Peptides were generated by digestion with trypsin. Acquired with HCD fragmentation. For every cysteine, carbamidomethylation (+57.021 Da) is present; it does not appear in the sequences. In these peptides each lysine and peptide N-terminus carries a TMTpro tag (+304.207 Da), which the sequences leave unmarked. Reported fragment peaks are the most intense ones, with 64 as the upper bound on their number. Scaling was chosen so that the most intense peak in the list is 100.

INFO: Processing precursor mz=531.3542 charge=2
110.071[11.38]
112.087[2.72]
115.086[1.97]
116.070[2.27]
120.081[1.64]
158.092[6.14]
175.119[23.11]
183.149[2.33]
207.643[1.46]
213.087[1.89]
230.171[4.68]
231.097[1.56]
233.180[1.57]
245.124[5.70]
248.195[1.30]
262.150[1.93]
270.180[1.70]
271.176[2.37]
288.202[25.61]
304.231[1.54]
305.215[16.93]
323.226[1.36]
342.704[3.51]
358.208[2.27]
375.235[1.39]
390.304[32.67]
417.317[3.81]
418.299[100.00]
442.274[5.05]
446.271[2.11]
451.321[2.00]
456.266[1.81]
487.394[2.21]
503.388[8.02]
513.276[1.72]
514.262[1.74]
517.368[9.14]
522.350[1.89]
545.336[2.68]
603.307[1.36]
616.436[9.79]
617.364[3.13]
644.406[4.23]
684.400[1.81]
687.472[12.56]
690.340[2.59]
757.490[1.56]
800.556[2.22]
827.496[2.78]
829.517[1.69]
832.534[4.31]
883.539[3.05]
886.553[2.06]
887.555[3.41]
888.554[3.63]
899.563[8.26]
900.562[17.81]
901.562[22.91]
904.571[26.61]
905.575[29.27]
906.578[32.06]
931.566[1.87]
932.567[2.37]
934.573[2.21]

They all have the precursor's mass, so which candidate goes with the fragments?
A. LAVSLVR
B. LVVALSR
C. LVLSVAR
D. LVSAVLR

B fits best. How many b and y ions match? 3 for A, 11 for B, 5 for C and 6 for D.

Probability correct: 0.98
Assigned peaks:
ion	m/z
y1	175.119
y2	262.150
y3	375.235
y4	446.271
y5	545.336
y6	644.406
b1	418.299
b2	517.368
b3	616.436
b4	687.472
b5	800.556
y1-17	158.092
y2-17	245.124
y3-17	358.208
a1	390.304
parent-18(2+)	522.350
VVA internal	270.180
Imm-R-17	112.087
intact tag	305.215